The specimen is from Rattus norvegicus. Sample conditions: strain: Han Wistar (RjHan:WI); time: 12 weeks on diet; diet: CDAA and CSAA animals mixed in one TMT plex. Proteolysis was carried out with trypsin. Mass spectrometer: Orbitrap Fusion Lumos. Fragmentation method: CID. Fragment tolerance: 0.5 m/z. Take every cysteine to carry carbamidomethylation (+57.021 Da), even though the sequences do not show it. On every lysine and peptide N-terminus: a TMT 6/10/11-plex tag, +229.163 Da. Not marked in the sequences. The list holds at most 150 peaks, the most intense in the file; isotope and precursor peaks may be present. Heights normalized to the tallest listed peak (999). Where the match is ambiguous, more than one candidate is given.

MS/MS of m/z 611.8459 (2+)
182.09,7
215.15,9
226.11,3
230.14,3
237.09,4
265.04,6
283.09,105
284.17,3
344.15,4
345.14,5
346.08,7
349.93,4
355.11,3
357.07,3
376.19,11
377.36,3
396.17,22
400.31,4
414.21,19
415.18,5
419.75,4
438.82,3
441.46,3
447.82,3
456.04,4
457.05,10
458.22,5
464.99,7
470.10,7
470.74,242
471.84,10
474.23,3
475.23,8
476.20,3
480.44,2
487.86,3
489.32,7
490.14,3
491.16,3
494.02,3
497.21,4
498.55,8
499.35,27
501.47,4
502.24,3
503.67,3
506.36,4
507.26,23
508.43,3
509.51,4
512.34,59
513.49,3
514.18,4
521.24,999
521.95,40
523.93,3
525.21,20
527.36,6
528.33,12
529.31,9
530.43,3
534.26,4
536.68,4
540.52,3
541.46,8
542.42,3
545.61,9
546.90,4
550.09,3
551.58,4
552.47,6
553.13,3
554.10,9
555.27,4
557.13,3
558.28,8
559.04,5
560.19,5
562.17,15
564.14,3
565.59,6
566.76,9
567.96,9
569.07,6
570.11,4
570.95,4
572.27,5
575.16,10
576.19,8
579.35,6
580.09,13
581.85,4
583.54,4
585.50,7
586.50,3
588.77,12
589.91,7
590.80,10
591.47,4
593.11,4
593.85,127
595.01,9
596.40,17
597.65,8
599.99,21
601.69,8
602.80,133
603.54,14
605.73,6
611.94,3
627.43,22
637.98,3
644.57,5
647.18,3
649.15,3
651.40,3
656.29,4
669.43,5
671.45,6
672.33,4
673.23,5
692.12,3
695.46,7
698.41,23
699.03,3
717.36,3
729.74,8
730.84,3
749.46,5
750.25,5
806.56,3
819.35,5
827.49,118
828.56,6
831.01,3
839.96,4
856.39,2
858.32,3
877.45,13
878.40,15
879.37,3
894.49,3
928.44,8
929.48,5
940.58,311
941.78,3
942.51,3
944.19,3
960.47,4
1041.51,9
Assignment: VAQVAEITY
Probability: 99%
Next best: none
Modified residues: only the fixed ones
Molecular formula: C53[13C]4H92N11[15N]O17
Calculated mass: 1221.6808 Da
Share of listed intensity explained: 26%
Bond coverage: 4 of 8
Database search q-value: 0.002
Protein's organism: Rattus norvegicus
Observed mass: 1221.677 Da
Termini: one end was not made by the enzyme
Order not fixed by the main ion series: V1-V4, T8-Y9
Explained peaks: y2 at 283.09, y3 at 396.17, y4 at 525.21, b4 at 627.43, b5 at 698.41, b6 at 827.49, b7 at 940.58, y4-H2O at 507.26, prec-H2O++ at 602.80, y4-H2O iso1 at 508.43, b6 iso1 at 828.56, b7 iso1 at 941.78